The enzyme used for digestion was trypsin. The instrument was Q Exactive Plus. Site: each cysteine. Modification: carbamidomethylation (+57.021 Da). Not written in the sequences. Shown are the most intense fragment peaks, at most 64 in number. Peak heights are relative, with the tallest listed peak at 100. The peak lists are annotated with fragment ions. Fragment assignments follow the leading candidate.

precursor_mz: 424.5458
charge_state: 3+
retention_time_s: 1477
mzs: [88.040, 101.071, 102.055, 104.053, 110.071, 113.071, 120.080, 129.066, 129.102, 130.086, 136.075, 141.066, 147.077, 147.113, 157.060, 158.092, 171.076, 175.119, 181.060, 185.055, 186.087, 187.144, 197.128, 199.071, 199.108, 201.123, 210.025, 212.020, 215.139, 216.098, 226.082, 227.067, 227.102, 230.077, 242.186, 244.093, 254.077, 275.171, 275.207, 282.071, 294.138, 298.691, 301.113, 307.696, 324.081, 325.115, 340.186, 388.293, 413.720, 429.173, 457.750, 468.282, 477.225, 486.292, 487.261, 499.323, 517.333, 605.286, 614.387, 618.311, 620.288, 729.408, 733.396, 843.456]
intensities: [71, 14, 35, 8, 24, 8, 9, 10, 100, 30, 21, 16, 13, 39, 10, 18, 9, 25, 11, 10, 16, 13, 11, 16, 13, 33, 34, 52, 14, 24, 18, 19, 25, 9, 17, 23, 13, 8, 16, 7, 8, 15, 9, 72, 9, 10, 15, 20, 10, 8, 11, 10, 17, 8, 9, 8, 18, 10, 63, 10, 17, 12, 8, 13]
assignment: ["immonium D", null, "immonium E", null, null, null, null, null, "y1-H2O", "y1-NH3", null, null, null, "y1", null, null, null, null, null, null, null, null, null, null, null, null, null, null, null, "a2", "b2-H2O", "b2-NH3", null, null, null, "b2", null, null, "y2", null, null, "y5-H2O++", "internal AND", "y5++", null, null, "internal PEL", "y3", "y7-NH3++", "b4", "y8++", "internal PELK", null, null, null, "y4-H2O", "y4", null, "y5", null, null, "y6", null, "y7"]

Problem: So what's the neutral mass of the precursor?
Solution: First m/z − 1.00728, then × 3: 1270.616 Da.

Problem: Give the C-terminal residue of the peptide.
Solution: Lysine (K).

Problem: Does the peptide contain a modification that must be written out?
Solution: No.

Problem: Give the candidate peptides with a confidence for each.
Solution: NENANDPELKK
Estimated confidence: almost certain

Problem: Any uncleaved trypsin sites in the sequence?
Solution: The chain stayed uncut after K10, which makes 1.

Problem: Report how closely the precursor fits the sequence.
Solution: Error in ppm: +0.2 (calculated m/z 424.5457).

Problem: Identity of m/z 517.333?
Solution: The peak at m/z 517.333 is y4: the last 4 residues (ELKK), charge 1+.

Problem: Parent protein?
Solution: DnaJ homolog subfamily C member 10 (Dnajc10, Q9DC23), residues 376 to 386.